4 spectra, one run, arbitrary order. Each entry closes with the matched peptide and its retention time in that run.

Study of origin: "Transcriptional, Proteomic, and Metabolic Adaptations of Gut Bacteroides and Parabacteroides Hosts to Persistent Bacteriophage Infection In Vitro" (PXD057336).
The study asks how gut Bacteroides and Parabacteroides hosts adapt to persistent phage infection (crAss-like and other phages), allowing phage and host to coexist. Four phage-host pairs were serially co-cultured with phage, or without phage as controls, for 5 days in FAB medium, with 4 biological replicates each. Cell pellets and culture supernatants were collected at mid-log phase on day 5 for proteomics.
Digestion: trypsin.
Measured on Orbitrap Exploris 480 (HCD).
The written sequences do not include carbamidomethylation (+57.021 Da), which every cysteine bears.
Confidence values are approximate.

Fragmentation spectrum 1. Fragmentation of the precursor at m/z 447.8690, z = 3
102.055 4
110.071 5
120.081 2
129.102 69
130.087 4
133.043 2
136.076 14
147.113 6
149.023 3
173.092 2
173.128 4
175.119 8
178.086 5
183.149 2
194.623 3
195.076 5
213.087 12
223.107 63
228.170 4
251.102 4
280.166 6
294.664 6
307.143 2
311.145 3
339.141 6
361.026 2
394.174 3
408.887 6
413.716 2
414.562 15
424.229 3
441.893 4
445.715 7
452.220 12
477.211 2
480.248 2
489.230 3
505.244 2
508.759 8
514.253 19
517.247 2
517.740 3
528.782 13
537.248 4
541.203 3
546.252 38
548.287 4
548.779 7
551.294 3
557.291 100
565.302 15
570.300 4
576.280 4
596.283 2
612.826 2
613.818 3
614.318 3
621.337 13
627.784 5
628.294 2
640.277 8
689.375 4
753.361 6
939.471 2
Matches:
- SYGGSHIVM[Oxidation]SCK [99%]
Assignments:
* 129.102 = y1-H2O
* 223.107 = a2
* 546.252 = y10(2+)
* 514.253 = y10-CH4SO(2+)
* 136.076 = imm Y
* 640.277 = y5
* 445.715 = y7(2+)
* 753.361 = y6
* 339.141 = internal-GGSH
* 147.113 = y1
* 110.071 = imm H
* 627.784 = y11(2+)
* 576.280 = y5-CH4SO
* 537.248 = y10-H2O(2+)
* 251.102 = b2
* 130.087 = y1-NH3
* 394.174 = y3
* 517.740 = y9(2+)
* 489.230 = y8(2+)
* 477.211 = y4-CH4SO
* 307.143 = y2
* 413.716 = y7-CH4SO(2+)
* 133.043 = imm C(cam)
RT: 36.1 min

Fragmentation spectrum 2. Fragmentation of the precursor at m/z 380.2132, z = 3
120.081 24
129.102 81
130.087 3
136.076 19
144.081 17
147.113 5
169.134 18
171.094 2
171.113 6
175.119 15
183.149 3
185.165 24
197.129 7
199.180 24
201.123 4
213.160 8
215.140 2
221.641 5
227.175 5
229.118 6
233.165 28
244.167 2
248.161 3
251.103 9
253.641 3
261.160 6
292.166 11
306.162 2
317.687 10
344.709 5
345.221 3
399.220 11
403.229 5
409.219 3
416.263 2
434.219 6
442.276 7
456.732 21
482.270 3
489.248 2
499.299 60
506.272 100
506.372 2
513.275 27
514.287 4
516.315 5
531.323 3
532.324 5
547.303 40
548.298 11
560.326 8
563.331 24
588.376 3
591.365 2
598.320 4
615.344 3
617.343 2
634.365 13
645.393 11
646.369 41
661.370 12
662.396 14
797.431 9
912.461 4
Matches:
- ILDYKPSFR [99%]
Assignments:
* 506.272 = y4
* 513.275 = y8(2+)
* 120.081 = imm F
* 199.180 = a2
* 456.732 = y7(2+)
* 136.076 = imm Y
* 175.119 = y1
* 634.365 = y5
* 399.220 = y6(2+)
* 317.687 = y5(2+)
* 797.431 = y6
* 227.175 = b2
* 912.461 = y7
* 253.641 = y4(2+)
* 615.344 = b5-H2O
* 409.219 = y3
* 489.248 = y4-NH3
* 617.343 = y5-NH3
RT: 54.2 min

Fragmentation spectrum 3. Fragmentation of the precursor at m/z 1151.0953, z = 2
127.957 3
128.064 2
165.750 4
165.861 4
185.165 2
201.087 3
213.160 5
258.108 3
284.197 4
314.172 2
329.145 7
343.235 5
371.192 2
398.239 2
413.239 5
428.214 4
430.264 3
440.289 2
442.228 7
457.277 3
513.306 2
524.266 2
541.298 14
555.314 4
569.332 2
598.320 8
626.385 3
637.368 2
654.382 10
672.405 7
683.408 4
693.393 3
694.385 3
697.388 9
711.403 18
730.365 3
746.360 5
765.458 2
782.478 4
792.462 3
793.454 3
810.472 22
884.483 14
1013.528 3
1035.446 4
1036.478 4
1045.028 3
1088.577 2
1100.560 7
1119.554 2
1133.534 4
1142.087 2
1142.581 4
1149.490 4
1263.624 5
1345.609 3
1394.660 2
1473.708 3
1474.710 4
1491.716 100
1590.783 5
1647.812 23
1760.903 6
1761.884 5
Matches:
- VLAEQIGVPMYSEPDSKNPVK [99%]
Assignments:
* 1491.716 = y13
* 1647.812 = y15
* 810.472 = b8
* 711.403 = b7
* 884.483 = y8
* 541.298 = b5
* 654.382 = b6
* 1100.560 = y10
* 672.405 = y6
* 442.228 = internal-LAEQ
* 329.145 = internal-AEQ
* 1760.903 = y16
* 746.360 = y13(2+)
* 343.235 = y3
* 1263.624 = y11
* 413.239 = b4
* 1590.783 = y14
* 213.160 = b2
* 782.478 = a8
* 428.214 = internal-EQIG
* 284.197 = b3
* 1474.710 = y13-H2O M+1
* 683.408 = a7
* 1142.581 = parent-NH3(2+)
* 457.277 = y4
* 792.462 = b8-H2O
* 258.108 = internal-EQ
* 1013.528 = y9
* 1473.708 = y13-H2O
* 626.385 = a6
* 201.087 = internal-AE
* 693.393 = b7-H2O
* 371.192 = internal-EQI
* 398.239 = internal-QIGV
* 185.165 = a2
* 513.306 = a5
* 524.266 = b5-NH3
* 314.172 = internal-LAE
* 1142.087 = parent-H2O(2+)
* 1394.660 = y12
RT: 70.3 min

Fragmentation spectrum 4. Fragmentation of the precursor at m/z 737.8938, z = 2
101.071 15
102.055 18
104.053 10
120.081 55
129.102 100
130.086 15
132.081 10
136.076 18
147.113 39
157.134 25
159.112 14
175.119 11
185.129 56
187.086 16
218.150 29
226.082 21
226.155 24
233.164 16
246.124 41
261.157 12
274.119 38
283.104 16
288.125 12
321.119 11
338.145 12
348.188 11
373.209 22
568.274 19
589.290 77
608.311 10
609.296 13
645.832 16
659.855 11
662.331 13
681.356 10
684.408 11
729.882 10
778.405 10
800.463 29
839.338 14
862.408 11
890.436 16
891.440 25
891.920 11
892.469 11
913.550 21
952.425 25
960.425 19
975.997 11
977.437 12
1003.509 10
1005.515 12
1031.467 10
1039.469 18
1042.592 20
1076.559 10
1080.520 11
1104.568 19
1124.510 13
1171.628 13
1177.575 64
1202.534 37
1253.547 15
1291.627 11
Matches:
- ALLPKIDDEFDAK [99%]
Assignments:
* 129.102 = y1-H2O
* 589.290 = y10(2+)
* 1177.575 = y10
* 185.129 = b2
* 120.081 = imm F
* 147.113 = y1
* 218.150 = y2
* 952.425 = y8
* 157.134 = a2
* 102.055 = imm E
* 645.832 = y11(2+)
* 130.086 = y1-NH3
* 839.338 = y7
* 1080.520 = y9
RT: 71.1 min